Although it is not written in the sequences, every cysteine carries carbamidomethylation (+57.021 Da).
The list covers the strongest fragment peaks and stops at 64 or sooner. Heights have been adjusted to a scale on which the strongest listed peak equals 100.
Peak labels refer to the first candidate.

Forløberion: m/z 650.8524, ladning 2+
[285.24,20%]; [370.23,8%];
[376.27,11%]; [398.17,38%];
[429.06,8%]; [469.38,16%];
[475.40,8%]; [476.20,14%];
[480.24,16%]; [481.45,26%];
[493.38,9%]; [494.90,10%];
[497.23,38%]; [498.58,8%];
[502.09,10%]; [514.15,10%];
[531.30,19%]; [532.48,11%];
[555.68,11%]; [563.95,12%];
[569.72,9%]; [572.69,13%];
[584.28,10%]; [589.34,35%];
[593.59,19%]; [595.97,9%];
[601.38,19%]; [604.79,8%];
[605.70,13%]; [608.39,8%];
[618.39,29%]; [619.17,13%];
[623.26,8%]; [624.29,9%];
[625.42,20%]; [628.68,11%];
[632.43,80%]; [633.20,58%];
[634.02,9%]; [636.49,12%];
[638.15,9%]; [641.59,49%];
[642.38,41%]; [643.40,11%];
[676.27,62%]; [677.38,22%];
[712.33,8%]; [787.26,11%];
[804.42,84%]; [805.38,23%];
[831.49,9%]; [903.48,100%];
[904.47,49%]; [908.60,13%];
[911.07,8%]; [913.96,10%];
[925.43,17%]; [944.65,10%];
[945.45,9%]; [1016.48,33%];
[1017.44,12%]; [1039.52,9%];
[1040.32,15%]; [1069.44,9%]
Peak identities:
| m/z | ion |
|---|---|
| 376.27 | y3 |
| 475.40 | y4 |
| 589.34 | y5 |
| 676.27 | y6 |
| 804.42 | y7 |
| 903.48 | y8 |
| 1016.48 | y9 |
| 601.38 | y11++ |
| 285.24 | b3 |
| 398.17 | b4 |
| 497.23 | b5 |
| 625.42 | b6 |
| 712.33 | b7 |
| 925.43 | b9 |
| 1039.52 | b10 |
| 480.24 | b5-NH3 |
| 608.39 | b6-NH3 |
| 370.23 | a4 |
| 469.38 | a5 |
| 641.59 | p-H2O++ |
| 677.38 | y6 iso1 |
| 805.38 | y7 iso1 |
| 904.47 | y8 iso1 |
| 1017.44 | y9 iso1 |
Call: VGQIVQSNVNSR
Match confidence: 99%
Modified residues: none
Elemental formula: C53H93N19O19
Theoretical neutral mass: 1299.6895 Da
Stretches of unproven order: G2-Q3, S11-R12

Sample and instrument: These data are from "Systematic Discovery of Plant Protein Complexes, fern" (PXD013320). The sample was obtained from Ceratopteris richardii. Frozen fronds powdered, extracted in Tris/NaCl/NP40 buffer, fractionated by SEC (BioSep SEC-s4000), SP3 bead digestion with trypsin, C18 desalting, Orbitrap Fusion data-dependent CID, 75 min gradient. Sample conditions: run type: fraction series; material: frond extract; extract: native extract, size exclusion chromatography. For digestion, trypsin was used. The experiment used Orbitrap Fusion as its mass spectrometer. Fragment masses are of low resolution, good to about 0.5 m/z.